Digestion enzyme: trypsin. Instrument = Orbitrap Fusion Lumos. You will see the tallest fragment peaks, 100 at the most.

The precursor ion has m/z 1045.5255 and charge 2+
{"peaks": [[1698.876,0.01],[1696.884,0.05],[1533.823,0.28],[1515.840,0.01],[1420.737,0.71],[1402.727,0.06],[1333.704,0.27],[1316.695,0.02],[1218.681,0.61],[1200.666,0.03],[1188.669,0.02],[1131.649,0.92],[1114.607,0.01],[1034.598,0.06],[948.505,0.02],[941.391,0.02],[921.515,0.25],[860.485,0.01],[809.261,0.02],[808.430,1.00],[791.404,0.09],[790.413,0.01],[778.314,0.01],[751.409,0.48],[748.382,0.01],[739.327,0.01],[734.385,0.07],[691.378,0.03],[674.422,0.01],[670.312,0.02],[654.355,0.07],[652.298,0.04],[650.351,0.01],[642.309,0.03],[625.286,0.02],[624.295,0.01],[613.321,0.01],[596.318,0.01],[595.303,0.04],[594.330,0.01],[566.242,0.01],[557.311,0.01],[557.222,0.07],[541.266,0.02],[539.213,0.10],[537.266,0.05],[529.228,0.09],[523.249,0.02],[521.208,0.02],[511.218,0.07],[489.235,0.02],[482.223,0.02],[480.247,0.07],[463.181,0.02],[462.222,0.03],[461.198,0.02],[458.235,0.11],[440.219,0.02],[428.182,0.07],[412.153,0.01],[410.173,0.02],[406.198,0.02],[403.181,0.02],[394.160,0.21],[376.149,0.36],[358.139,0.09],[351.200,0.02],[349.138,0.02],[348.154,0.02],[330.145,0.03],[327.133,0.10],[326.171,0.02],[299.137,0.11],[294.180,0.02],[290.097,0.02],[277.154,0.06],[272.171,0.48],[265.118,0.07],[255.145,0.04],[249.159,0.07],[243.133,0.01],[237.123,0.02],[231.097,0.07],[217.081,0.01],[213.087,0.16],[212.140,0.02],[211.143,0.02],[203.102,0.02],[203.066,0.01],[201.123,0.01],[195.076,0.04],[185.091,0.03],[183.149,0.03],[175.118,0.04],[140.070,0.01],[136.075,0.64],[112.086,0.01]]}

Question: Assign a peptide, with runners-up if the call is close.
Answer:
1) ETYYLSDSPLLGPPVGEPR	99%

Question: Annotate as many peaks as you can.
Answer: 175.118 -> y1 +R, 272.171 -> y2 +P, 458.235 -> y4 +GE, 654.355 -> y6 +PV, 751.409 -> y7 +P, 808.430 -> y8 +G, 921.515 -> y9 +L, 1034.598 -> y10 +L, 1131.649 -> y11 +P, 1218.681 -> y12 +S, 1333.704 -> y13 +D, 1420.737 -> y14 +S, 1533.823 -> y15 +L, 1696.884 -> y16 +Y, 231.097 -> b2 +ET, 394.160 -> b3 +Y, 557.222 -> b4 +Y, 670.312 -> b5 +L, 255.145 -> y2-NH3, 734.385 -> y7-NH3, 790.413 -> y8-H2O, 791.404 -> y8-NH3, 1200.666 -> y12-H2O, 1402.727 -> y14-H2O, 213.087 -> b2-H2O, 376.149 -> b3-H2O, 539.213 -> b4-H2O, 652.298 -> b5-H2O, 739.327 -> b6-H2O, 941.391 -> b8-H2O, 203.102 -> a2, 529.228 -> a4, 642.309 -> a5, 183.149 -> internal PL-CO, 185.091 -> internal SP, 201.123 -> internal LS, 203.066 -> internal SD, 211.143 -> internal PL, 237.123 -> internal TY-CO, 249.159 -> internal YL-CO, 265.118 -> internal TY, 277.154 -> internal YL, 290.097 -> internal SDS, 294.180 -> internal PPV, 299.137 -> internal YY-CO, 327.133 -> internal YY, 351.200 -> internal GPPV, 403.181 -> internal LSDS, 410.173 -> internal TYY-H2O, 428.182 -> internal TYY, 440.219 -> internal YYL, 480.247 -> internal PPVGE, 541.266 -> internal TYYL, 112.086 -> imm R-NH3, 136.075 -> imm Y

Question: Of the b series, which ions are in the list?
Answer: b2, b3, b4 and b5.

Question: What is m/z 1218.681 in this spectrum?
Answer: What appears at m/z 1218.681 is y12, namely the last 12 residues (SPLLGPPVGEPR), charge 1+.

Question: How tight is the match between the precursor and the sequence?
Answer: The m/z calculates to 1045.5257, so the error is -0.2 ppm.

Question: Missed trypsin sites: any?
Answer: No, none.